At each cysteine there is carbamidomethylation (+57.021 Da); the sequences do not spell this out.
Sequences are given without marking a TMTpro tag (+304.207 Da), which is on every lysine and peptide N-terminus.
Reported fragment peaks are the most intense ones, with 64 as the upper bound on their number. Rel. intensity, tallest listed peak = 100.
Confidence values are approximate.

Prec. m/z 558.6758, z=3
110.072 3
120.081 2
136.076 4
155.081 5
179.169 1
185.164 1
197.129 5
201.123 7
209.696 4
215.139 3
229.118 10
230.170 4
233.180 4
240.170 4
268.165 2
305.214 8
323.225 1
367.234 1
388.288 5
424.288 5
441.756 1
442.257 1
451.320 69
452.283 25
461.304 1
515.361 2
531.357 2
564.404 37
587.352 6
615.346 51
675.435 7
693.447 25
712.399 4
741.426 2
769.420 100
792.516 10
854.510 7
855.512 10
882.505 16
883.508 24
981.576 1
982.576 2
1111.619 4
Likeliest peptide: FYPGIVEIK
Est. probability: 99%
Calculated mass: 1673.0049 Da
Error: +0.4 ppm
Intensity explained: 83%
Bond coverage: 8 of 8
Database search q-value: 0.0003
Protein match: Uncharacterized protein LOC107326190 (LOC107326190, A0A9F5MTY0)
Residues: 187-195
Species: Python bivittatus
Ion assignments:
120.08 F immonium
136.08 Y immonium
155.08 int(PG)
201.12 int(VE-CO)
229.12 int(VE)
268.17 int(PGI)
305.21 cleaved tag
367.23 int(PGIV)
424.29 a1+
451.32 y1+
452.28 b1+
564.40 y2+
587.35 a2+
615.35 b2+
675.44 y3-H2O+
693.45 y3+
712.40 b3+
741.43 a4+
769.42 b4+
792.52 y4+
854.51 a5+
882.51 b5+
981.58 b6+

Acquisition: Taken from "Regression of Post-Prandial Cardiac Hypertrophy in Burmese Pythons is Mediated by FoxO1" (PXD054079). In terms of species, the sample is from Python bivittatus. Digestion of the proteins employed trypsin. MS/MS acquired on Q Exactive HF-X. Fragments with a clear isotope pattern were recalculated as singly charged ions.